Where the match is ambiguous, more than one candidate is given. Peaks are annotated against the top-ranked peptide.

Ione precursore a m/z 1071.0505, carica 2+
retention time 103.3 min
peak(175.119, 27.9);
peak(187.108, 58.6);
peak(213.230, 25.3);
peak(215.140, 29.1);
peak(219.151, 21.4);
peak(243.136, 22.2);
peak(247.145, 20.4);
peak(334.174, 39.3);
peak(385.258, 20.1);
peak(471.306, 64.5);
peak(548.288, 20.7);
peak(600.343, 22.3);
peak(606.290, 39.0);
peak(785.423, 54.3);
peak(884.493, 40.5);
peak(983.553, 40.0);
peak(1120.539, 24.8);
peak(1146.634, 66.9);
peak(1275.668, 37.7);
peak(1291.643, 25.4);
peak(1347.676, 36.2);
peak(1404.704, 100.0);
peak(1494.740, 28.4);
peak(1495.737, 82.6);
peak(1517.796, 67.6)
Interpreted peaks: y12 (1404.70) | y13 (1517.80) | y10 (1146.63) | y4 (471.31) | y7 (785.42) | y8 (884.49) | y9 (983.55) | b5-18 (606.29) | y11 (1275.67) | a2 (215.14) | y1 (175.12) | y5 (600.34) | b2 (243.14)
Sequence: EIFSFLEEYVVGQEPAKR [99%]
Elemental formula: C99H149N23O30
Error: +1.1 ppm
Protein match: ATP-dependent Clp protease ATP-binding subunit ClpX (clpX, A0A147FBJ6)
Order taken from the database: E1-I2, F3-F5, G12-Q13, P15-K17

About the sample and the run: Taxon: Microbacterium sp. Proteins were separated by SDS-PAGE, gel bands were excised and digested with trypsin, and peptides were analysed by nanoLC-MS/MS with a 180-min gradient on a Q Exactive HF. Conditions of this sample: strain: HG3. Enzymatic digestion was performed using trypsin. Acquisition was done on Q Exactive HF.